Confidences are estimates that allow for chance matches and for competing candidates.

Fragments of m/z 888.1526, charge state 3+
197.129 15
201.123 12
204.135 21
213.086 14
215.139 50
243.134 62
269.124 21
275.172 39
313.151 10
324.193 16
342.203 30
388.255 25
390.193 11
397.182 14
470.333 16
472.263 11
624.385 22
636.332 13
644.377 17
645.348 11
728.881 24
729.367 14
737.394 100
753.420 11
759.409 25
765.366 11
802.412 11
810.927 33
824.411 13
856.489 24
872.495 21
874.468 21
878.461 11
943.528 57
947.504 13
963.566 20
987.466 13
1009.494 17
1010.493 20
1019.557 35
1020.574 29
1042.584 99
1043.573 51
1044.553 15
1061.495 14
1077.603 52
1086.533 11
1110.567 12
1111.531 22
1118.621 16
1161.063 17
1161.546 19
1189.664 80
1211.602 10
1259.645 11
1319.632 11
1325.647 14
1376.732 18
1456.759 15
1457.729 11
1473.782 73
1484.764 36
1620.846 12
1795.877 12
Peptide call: KMSALLDLAVFPGNQGGPLEHVIAGK, probability 99%
Modifications: none; Calculated monoisotopic mass: 2661.4312 Da; Backbone bonds with an ion: 15 of 25; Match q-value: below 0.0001; Protein match: Serine hydroxymethyltransferase (glyA, A0ABY0U9V5); Location: 253-278
Fragment matches:
204.135  y2
275.172  y3
388.255  y4
624.385  y6
753.420  y7
963.566  y9
1020.574  y10
1077.603  y11
1376.732  y14
1473.782  y15
737.394  y15^2
1620.846  y16
810.927  y16^2
644.377  b6
759.409  b7
872.495  b8
943.528  b9
472.263  b9^2
1042.584  b10
1189.664  b11
1456.759  y15-17
728.881  y15-17^2
802.412  y16-17^2
215.139  LE-28 internal
243.134  LE internal
269.124  PGN internal
342.203  LLD internal
397.182  PGNQ internal

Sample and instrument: Organism(s): Maribacter sp. MAR_2009_72. Sample conditions: strain: MAR_2009_72 (DSM 29384); material: cells; medium: HaHa_100V with 0.3 g/L casamino acids; treatment: galactose; dose: 2 g/L; time: harvest at OD600 0.25. Digestion of the proteins employed trypsin. Fragmentation by HCD; spectra measured on Q Exactive HF.